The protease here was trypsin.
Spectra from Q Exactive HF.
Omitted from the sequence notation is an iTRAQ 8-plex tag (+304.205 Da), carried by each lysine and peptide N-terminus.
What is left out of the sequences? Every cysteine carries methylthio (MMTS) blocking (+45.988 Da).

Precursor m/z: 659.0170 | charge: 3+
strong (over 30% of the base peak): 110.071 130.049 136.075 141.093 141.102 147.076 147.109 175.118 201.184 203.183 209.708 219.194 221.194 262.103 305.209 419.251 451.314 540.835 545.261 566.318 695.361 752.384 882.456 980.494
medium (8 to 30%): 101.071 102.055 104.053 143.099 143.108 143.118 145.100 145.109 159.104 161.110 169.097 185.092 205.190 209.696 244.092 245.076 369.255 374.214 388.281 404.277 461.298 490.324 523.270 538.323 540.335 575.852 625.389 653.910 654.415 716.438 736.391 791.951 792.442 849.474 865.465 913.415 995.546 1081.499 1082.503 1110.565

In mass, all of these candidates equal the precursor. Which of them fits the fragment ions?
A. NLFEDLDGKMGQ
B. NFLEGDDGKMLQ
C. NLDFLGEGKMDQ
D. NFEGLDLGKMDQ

Answer: D

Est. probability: 99%
What each peak is: 101.071 (imm Q), 102.055 (imm E), 104.053 (imm M), 130.049 (y1-NH3), 147.076 (y1), 244.092 (y2-H2O), 245.076 (y2-NH3), 262.103 (y2), 305.209 (whole tag), 419.251 (b1), 538.323 (a2), 566.318 (b2), 695.361 (b3), 736.391 (GKMD internal), 752.384 (b4), 791.951 (b9²⁺), 865.465 (b5), 882.456 (y5), 980.494 (b6), 995.546 (y6), 1110.565 (y7)